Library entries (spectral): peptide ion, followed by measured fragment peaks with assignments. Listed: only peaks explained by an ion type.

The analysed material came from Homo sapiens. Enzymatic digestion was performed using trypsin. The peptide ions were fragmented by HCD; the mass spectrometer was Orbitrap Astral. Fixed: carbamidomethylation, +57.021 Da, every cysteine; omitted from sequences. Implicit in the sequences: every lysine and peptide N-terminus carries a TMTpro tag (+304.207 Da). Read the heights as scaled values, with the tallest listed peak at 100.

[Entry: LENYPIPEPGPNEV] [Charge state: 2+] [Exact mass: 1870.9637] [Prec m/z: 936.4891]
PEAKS
612.296 [100] (y6)
661.381 [71] (b3)
824.447 [41] (b4)
495.218 [30] (int(PGPNE))
458.223 [28] (y4)
921.491 [25] (b5)
547.340 [22] (b2)
212.103 [21] (int(PN))
796.455 [19] (a4)
341.145 [15] (int(PNE))
806.448 [15] (b4-18)
515.243 [13] (y5)
390.305 [13] (a1)
1034.582 [12] (b6)
155.080 [11] (int(PG))
418.299 [10] (b1)
1260.686 [9] (b8)
838.402 [8] (y8)
1006.582 [7] (a6)
594.284 [7] (y6-18)
1048.521 [6] (y10)
821.359 [6] (y8-17)
Match confidence: very high, 99%

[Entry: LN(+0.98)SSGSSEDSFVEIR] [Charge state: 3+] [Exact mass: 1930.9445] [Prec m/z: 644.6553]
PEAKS
418.296 [100] (b1)
120.081 [88] (imm. F)
533.323 [71] (b2)
175.118 [59] (y1)
288.201 [58] (y2)
865.437 [58] (y7)
750.415 [49] (y6)
620.355 [42] (b3)
663.377 [37] (y5)
1081.510 [30] (y9)
516.314 [27] (y4)
602.343 [23] (b3-18)
Match confidence: very high, 99%

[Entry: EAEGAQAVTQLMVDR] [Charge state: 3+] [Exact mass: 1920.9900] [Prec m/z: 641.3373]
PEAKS
691.355 [100] (b4)
175.118 [58] (y1)
862.442 [49] (y7)
961.510 [44] (y8)
762.394 [39] (b5)
505.293 [33] (b2)
634.338 [33] (b3)
520.255 [26] (y4)
673.345 [25] (b4-18)
633.337 [25] (y5)
890.452 [25] (b6)
389.217 [18] (y3)
744.368 [16] (y6-17)
200.103 [16] (int(AQ))
1032.553 [15] (y9)
290.146 [14] (y2)
329.182 [13] (int(VTQ))
381.206 [12] (y6^2+)
503.221 [12] (y4-17)
172.107 [11] (int(AQ-28))
434.257 [11] (b1)
761.397 [10] (y6)
158.092 [10] (y1-17)
516.779 [10] (y9^2+)
Match confidence: very high, 99%

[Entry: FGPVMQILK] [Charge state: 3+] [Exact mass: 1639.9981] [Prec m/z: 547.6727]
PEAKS
705.422 [100] (b4)
564.403 [50] (y2)
509.305 [47] (b2)
451.318 [45] (y1)
677.427 [22] (a4)
964.527 [17] (b6)
677.485 [11] (y3)
606.350 [8] (b3)
305.214 [7] (cleaved tag)
120.082 [6] (imm. F)
836.470 [5] (b5)
Match confidence: very high, 99%